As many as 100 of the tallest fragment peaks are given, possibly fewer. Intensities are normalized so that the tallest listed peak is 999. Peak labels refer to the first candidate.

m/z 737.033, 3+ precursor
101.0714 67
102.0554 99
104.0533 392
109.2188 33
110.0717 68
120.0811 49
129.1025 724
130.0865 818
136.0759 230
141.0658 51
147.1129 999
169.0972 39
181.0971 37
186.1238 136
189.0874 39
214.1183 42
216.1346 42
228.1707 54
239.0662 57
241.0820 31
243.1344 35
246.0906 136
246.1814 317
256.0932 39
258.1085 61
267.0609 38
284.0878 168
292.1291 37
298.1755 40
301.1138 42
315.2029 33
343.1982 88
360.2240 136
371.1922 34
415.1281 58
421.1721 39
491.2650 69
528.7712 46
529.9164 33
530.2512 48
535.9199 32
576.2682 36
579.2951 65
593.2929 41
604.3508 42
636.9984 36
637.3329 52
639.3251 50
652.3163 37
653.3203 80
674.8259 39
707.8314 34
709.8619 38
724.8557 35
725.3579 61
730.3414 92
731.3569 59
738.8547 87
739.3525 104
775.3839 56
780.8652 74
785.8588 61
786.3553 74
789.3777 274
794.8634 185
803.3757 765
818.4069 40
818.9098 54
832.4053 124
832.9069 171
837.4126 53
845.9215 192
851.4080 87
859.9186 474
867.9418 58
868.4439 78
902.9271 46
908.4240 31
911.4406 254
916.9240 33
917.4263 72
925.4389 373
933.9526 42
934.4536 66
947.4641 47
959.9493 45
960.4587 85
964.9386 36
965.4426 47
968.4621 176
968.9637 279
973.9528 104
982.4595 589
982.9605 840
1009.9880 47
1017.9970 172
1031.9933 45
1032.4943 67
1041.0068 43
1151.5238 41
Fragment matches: 101.0714 = imm Q; 102.0554 = imm E; 104.0533 = imm M; 129.1025 = y1-H2O; 130.0865 = y1-NH3; 136.0759 = imm Y; 147.1129 = y1; 186.1238 = int(NV-CO); 214.1183 = int(NV); 228.1707 = y2-H2O; 243.1344 = int(EL); 246.0906 = int(MN); 246.1814 = y2; 258.1085 = int(QE); 284.0878 = b2-NH3; 292.1291 = int(YQ); 301.1138 = b2; 343.1982 = y3-NH3; 360.2240 = y3; 371.1922 = int(QEL); 415.1281 = b3-NH3; 421.1721 = int(EYQ); 491.2650 = y4; 528.7712 = b8 2+; 593.2929 = b9 2+; 604.3508 = y5; 636.9984 = y15 3+; 637.3329 = y15 3+ isotope; 674.8259 = b10 2+; 730.3414 = b11-NH3 2+; 731.3569 = parent-NH3 3+; 738.8547 = b11 2+; 739.3525 = b11 2+ isotope; 794.8634 = b12-NH3 2+; 803.3757 = b12 2+; 851.4080 = b13-NH3 2+; 859.9186 = b13 2+; 916.9240 = b14-NH3 2+; 917.4263 = b14-NH3 2+ isotope; 925.4389 = b14 2+; 973.9528 = b15-NH3 2+; 982.4595 = b15 2+; 982.9605 = b15 2+ isotope; 1031.9933 = b16 2+; 1032.4943 = b16 2+ isotope
Proposed peptide: [+57.0215]-QDMARQLREYQELMNVK 0.40; alternatively QD[+57.0215]MARQLREYQELMNVK 0.30
The peaks do not settle the modification site.

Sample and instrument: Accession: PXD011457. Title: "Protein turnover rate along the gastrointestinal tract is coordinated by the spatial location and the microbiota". Sample species: Mus musculus. Sample conditions: fraction: SAX fraction pH 3. Protease: trypsin. Fragmentation mode: HCD.